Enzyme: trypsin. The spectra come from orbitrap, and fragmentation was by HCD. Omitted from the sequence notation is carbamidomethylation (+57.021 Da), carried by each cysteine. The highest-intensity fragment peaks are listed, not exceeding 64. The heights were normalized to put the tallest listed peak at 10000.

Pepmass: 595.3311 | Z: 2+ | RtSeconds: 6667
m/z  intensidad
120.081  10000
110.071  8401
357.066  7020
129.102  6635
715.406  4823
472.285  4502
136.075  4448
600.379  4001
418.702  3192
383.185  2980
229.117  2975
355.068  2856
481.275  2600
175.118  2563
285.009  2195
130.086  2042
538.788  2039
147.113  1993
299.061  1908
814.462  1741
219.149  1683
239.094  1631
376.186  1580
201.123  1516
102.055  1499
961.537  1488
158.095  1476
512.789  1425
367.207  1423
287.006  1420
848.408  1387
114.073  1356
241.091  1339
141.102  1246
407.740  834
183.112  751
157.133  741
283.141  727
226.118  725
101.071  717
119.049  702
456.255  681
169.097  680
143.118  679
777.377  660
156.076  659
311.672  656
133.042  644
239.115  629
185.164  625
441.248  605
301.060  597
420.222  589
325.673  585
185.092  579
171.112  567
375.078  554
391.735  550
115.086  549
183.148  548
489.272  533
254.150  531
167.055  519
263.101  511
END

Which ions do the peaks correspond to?
F immonium (120.081); y(1) (175.118); a(2) (201.123); b(2) (229.117); b(3) (376.186); y(7)++ (407.740); y(4) (472.285); y(8)++ (481.275); y(9)++ (538.788); y(5) (600.379); y(6) (715.406); y(8) (961.537)

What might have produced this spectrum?
LDFVDKPSLR
Probability correct: 99%

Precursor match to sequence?
Error in ppm: -2.2 (calculated m/z 595.3324).

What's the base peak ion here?
m/z: 120.081 | Ion: F immonium | Description: the immonium ion of phenylalanine

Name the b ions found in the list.
b2 and b3.

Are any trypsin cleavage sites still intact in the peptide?
None were missed.